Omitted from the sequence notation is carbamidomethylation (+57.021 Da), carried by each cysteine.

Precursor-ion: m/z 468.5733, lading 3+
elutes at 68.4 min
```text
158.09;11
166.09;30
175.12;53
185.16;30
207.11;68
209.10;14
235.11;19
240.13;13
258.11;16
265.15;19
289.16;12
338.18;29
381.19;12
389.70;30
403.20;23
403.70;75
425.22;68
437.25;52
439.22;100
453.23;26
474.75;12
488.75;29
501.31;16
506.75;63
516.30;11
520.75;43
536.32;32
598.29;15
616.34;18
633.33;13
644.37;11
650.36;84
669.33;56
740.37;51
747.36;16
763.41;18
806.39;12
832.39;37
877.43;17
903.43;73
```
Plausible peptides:
  YAQRPTDAHVVF [confident]
Elemental formula: C64H94N18O18
Mass error: -0.9 ppm
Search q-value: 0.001
From protein: Ribosome hibernation promoting factor (hpf, Q5LWN3)
Neutral mass: 1402.698 Da
Peak labels: 903.43 -> b8; 207.11 -> a2; 669.33 -> y6-H2O; 520.75 -> b9(2+); 832.39 -> b7; 166.09 -> y1; 235.11 -> b2; 265.15 -> y2

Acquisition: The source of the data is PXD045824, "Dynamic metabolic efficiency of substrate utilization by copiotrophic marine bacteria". The study's record names Alteromonas macleodii and Ruegeria pomeroyi DSS-3. Sample conditions: strain: DSS-3; material: cells; medium: acetate. Digested with trypsin. Data acquired on Orbitrap Fusion.